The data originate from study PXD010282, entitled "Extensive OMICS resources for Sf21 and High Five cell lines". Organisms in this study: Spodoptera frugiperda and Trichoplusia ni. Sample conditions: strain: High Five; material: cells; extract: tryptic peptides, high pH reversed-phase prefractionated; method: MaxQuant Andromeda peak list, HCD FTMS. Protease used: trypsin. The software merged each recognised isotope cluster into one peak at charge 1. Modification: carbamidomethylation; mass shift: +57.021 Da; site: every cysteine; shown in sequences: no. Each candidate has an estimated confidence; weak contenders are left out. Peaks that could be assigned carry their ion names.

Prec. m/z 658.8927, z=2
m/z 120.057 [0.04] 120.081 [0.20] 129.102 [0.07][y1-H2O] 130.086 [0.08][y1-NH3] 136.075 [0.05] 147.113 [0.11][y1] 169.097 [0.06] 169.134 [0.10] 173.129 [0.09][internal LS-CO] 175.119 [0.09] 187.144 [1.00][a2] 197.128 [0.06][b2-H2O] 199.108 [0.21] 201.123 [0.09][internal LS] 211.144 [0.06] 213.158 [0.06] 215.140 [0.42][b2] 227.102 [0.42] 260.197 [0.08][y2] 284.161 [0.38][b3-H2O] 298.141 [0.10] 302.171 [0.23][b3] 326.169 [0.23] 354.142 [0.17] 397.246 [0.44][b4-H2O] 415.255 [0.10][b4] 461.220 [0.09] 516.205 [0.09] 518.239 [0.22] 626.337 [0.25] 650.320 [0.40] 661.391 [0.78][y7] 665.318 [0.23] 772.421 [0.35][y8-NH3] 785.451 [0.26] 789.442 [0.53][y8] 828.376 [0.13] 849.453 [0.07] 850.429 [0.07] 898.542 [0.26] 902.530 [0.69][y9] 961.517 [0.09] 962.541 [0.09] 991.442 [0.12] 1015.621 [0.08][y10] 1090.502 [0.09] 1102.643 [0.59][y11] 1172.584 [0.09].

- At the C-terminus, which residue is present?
  K = lysine.

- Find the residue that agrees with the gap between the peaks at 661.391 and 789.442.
  The peaks are 128.051 apart, matching glutamine (Q) with residue mass 128.059.

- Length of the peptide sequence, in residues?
  Residue count: 13.

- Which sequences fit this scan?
  TLSLLQGGSSILK (high, 99%)

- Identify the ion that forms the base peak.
  That peak, m/z 187.144, is a2: the first 2 residues (TL), charge 1+, minus CO.